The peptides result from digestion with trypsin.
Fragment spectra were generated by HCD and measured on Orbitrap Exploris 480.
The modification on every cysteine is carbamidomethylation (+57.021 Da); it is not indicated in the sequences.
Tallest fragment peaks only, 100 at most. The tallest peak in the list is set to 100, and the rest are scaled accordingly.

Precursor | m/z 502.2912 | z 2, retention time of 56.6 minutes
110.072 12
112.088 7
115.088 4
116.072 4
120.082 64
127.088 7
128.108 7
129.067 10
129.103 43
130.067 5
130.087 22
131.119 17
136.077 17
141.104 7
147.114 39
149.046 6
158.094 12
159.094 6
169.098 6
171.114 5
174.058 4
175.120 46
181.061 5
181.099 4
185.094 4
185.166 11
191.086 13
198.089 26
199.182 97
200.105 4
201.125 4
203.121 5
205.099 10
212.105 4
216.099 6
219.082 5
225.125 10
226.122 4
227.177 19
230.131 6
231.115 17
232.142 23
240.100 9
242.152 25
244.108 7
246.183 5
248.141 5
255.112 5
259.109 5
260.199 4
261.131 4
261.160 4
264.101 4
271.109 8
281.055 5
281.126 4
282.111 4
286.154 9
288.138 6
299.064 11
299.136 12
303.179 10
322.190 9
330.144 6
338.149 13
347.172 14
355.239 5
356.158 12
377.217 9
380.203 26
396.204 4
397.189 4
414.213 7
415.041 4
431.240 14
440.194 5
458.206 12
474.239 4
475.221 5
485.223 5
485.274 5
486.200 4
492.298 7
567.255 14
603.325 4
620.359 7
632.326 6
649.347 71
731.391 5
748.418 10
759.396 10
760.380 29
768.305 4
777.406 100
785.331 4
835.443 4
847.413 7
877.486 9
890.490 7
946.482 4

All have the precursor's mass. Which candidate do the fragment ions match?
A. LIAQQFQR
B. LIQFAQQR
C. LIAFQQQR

LIQFAQQR, labeled B. Matching the b and y ions to the spectrum gives 5 for A, 8 for B and 6 for C.

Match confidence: 98%
Fragment assignments: [(112.09, "immonium R-NH3"), (120.08, "immonium F"), (158.09, "y1-NH3"), (175.12, "y1"), (199.18, "a2"), (200.11, "AQ internal"), (227.18, "b2"), (242.15, "IQ internal"), (286.15, "y2-NH3"), (303.18, "y2"), (347.17, "QFA internal"), (355.24, "b3"), (414.21, "y3-NH3"), (431.24, "y3"), (485.27, "b4-NH3"), (632.33, "y5-NH3"), (649.35, "y5"), (760.38, "y6-NH3"), (777.41, "y6"), (890.49, "y7")]